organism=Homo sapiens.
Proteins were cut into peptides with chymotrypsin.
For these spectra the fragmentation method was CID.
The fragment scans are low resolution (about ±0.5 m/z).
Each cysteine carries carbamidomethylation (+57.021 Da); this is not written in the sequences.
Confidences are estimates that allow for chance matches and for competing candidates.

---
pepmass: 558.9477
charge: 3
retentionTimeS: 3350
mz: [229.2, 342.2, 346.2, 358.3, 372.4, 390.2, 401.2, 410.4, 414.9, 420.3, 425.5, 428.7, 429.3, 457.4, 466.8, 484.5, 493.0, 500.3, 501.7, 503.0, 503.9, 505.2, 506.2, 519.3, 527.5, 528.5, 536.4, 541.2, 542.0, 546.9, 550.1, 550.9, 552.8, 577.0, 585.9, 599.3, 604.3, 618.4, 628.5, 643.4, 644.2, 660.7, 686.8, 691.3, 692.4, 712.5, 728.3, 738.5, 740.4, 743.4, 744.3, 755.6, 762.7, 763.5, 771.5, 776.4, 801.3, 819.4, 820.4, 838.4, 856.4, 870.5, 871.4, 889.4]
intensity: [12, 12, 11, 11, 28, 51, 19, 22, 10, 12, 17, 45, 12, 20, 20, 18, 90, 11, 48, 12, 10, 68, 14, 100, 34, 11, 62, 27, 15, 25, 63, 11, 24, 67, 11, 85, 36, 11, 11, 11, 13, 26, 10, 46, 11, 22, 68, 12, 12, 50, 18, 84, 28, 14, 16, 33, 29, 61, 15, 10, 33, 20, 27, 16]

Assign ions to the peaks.
390.2 → y3+
505.2 → y4+
604.3 → y5+
691.3 → y6+
819.4 → y8+
410.4 → y8++
466.8 → y9++
743.4 → b6+
372.4 → b6++
856.4 → b7+
428.7 → b7++
457.4 → b8++
493.0 → b9++
536.4 → b10++
585.9 → b11++
643.4 → b12++
686.8 → b13++
755.6 → b14++
527.5 → b10-H2O++
577.0 → b11-H2O++
506.2 → y4+ M+1
692.4 → y6+ M+1
744.3 → b6+ M+1
820.4 → y8+ M+1

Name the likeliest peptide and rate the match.
KLNCQVIGASVDSHF [confident, 99%]

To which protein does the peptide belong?
Peroxiredoxin-1 (PRDX1, Q06830), residues 68 to 82.

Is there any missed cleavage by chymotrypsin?
1 skipped, after L2.

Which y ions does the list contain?
y3, y4, y5, y6, y8 and y9.